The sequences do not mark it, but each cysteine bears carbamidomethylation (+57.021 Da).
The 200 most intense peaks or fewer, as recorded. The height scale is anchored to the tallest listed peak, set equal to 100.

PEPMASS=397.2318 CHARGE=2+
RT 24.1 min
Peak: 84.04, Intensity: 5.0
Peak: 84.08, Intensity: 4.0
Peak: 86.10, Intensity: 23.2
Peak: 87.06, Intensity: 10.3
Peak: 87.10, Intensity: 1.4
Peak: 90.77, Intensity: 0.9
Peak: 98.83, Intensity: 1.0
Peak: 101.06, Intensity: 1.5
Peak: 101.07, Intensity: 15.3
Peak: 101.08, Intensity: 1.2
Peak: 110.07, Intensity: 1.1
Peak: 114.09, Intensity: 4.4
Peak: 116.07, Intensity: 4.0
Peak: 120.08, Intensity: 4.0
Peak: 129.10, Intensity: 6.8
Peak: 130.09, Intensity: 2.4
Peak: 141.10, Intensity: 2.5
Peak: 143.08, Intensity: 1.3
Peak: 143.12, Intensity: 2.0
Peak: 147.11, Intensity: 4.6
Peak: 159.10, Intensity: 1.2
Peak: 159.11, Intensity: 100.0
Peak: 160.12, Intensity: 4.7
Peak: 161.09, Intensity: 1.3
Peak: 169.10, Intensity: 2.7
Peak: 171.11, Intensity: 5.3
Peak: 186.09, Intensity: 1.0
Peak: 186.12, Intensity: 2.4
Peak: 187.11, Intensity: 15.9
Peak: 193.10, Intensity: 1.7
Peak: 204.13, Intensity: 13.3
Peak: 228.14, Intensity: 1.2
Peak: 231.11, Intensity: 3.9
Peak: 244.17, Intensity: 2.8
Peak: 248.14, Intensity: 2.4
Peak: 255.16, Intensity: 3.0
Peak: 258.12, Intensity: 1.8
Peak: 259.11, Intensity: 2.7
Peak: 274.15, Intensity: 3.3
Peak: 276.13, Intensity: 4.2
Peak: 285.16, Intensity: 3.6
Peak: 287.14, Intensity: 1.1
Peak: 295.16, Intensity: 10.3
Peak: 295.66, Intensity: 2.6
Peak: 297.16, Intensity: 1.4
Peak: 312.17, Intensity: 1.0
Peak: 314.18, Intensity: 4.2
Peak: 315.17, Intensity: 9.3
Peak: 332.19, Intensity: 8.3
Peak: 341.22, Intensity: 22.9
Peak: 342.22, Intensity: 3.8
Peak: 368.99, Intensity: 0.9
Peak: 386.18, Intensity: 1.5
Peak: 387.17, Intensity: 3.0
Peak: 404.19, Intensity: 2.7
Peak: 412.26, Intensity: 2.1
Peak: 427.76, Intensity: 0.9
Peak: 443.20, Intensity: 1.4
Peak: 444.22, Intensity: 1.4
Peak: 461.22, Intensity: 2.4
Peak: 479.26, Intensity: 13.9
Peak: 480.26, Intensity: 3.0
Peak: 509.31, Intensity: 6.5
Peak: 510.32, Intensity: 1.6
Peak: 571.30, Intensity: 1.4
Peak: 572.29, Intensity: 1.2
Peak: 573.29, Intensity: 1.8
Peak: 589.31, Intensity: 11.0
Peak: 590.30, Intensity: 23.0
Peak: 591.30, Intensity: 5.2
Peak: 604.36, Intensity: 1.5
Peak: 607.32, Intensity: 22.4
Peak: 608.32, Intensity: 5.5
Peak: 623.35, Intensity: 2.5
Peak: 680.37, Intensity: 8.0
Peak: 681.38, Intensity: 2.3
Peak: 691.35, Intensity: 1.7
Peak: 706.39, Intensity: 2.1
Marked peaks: 86.10: L/I immonium, 341.22: y3, 87.06: N immonium, 680.37: y7, 129.10: y1-H2O, 509.31: y5, 171.11: b2, 147.11: y1, 84.08: K-NH3 immonium, 342.22: y3 isotope, 285.16: b3, 255.16: y5 2+, 244.17: y2, 623.35: y6, 130.09: y1-NH3, 681.38: y7 isotope, 412.26: y4, 143.12: a2, 510.32: y5 isotope, 87.10: L/I immonium isotope
Best match: LGNPAPPK (very strong, 99%)
PTMs: none
Formula: C36H60N10O10
Precursor error: -0.4 ppm
Intensity explained: 25%
Observed mass: 792.449 Da
Stretches of unproven order: none

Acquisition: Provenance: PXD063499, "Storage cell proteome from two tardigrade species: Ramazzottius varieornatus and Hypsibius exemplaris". Organisms in this study: Ramazzottius varieornatus and Hypsibius exemplaris. Sample conditions: material: storage cells; treatment: starved 48 h. Protease used: trypsin. Mass spectrometer: Orbitrap Exploris 480. Fragmentation method: HCD.